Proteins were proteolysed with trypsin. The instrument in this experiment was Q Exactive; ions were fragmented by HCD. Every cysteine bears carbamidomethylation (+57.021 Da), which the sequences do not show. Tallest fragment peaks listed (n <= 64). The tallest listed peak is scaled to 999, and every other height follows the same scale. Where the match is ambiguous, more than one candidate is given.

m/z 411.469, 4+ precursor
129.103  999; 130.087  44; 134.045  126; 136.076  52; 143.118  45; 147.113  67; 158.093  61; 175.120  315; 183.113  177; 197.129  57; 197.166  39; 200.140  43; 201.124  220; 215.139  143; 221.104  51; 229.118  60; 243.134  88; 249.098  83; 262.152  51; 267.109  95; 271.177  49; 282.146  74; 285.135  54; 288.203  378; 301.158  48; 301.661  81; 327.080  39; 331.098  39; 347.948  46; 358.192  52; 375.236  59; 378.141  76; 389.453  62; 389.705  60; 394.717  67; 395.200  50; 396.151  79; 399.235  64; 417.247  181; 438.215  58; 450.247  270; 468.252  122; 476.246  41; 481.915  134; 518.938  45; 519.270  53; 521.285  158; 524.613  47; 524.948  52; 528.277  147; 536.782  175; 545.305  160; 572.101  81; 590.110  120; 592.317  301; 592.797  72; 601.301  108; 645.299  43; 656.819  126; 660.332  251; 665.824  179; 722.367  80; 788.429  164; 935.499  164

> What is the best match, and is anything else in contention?
AKLEEHFKN(deam)QELR (very high)

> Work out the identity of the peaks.
y1: 175.12
y2: 288.20
y3: 417.25
y4: 545.31
y5: 660.33
y6: 788.43
y6^2+: 394.72
y7: 935.50
y7^2+: 468.25
y8^2+: 536.78
y8^3+: 358.19
y9^2+: 601.30
y10^2+: 665.82
y11^2+: 722.37
y11^3+: 481.92
y12^3+: 524.61
b2: 200.14
y1-17: 158.09
y2-17: 271.18
y3-18: 399.24
y4-17: 528.28
y10-18^2+: 656.82
b2-17: 183.11
int(LE-28): 215.14
int(LE): 243.13
int(EH-18): 249.10
int(EH): 267.11
int(HF): 285.14
int(EEH-18): 378.14
int(EEH): 396.15
y12^3+ 13C: 524.95

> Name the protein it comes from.
Importin-5 (IPO5, O00410), residues 799 to 811.

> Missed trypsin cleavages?
2 altogether: after K2 and K8.

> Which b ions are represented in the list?
b2.

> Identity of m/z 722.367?
The ion y11^2+ gives the peak at m/z 722.367; it corresponds to the last 11 residues (LEEHFKNQELR), charge 2+.